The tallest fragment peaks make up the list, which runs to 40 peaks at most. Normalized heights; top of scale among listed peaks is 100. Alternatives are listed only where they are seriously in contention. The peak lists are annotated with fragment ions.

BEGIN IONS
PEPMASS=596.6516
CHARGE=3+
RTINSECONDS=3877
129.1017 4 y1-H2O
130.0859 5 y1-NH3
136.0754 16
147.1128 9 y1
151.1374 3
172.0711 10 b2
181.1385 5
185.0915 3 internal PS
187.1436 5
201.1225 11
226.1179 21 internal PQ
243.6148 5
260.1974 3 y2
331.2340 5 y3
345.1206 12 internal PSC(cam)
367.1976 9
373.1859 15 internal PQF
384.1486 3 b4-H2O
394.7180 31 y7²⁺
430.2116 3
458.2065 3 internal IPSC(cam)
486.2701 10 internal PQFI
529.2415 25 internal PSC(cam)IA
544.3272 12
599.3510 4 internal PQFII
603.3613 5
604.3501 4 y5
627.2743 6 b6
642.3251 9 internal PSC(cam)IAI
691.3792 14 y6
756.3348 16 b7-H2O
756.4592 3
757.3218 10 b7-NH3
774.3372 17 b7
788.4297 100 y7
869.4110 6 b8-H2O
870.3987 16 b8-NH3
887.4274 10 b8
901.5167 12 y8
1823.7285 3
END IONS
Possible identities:
1. GNTEPQFIIPSC(cam)IAIK (confidence 0.99)
Modifications: carbamidomethylation on C12 | Elemental formula: C80H130N20O24S | Calculated mass: 1786.9288 Da | Explained intensity: 83% | Source protein: Actin-related protein 3 (ACTR3, P61158) | Residues: 23-38 | Species: Homo sapiens | Precursor neutral mass: 1786.933 Da

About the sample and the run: The sample comes from Homo sapiens. Recorded for this sample: strain: HCA2-hTert; material: primary fibroblasts; genotype: wild type; treatment: heavy SILAC labeling (13C6 Arg, 13C6 Lys); time: 4 days of labeling; medium: SILAC MEM with 15% dialyzed FBS; setting: confluent quiescent culture; fraction: 6. Fragmentation: HCD.